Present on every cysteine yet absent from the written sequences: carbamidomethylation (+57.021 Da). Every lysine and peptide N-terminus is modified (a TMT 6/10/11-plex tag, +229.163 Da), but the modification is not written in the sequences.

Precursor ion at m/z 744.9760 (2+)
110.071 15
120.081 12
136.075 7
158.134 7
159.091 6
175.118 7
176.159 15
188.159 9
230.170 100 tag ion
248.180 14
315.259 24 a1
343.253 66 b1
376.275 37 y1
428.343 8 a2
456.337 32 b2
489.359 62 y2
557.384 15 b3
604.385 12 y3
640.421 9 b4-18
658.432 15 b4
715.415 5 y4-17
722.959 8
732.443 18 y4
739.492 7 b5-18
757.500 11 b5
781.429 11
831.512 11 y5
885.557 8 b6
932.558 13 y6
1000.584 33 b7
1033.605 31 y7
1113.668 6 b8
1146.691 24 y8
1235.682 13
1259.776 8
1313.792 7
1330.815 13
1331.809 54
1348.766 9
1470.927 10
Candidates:
* LITTVQDLK, probability 99%
Mods: only the fixed ones; Monoisotopic mass: 1487.9329 Da; Bonds covered: 8 of 8; Protein: Uncharacterized protein (NEMVEDRAFT_v1g225828, A8DVW5); Position in protein: 3-11; Precursor neutral mass: 1487.937 Da; Residues the ladder does not order: none

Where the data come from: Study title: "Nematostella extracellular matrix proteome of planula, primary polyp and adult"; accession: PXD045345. Species sampled: Nematostella vectensis. Conditions of this sample: material: decellularized mesoglea (extracellular matrix). Protein digestion was performed with trypsin. Instrument = Q Exactive.